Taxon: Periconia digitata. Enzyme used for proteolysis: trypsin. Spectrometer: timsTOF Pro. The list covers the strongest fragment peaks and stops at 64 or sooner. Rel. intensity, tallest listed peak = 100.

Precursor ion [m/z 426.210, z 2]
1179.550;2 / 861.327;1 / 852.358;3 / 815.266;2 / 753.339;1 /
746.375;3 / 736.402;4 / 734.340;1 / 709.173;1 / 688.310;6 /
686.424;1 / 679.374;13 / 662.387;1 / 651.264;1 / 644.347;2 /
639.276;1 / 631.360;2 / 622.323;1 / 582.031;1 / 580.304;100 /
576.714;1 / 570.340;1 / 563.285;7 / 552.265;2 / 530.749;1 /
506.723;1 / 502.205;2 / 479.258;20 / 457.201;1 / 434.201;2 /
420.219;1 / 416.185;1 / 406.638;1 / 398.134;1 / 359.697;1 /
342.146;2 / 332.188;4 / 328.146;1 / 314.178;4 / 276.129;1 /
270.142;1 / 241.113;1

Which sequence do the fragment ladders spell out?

For precursor m/z 426.210 and charge 2+: neutral mass 850.405 Da.

y fragments, read from the C-terminus, starting with one water and one proton (19.018):
y(n) 332.188: +313.170 = an open gap
y(n) 479.258: +147.070 = F
y(n) 580.304: +101.046 = T
y(n) 679.374: +99.070 = V
y(n) 736.402: +57.028 = G
Remaining mass between the last y ion and MH+: 115.01 = D

Result: DGVTF[313.170 Da], incomplete where a mass is shown.

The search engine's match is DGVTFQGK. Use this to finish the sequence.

QGK accounts for the 313.170 gap (calc. 313.175).
Total: 850.418 Da calculated, 850.405 Da from the precursor.

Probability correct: 99%
Peaks accounted for: 332.188 = y3; 479.258 = y4; 580.304 = y5; 679.374 = y6; 736.402 = y7; 314.178 = y3-H2O; 563.285 = y5-NH3; 359.697 = y7-H2O++; 434.201 = internal TFQG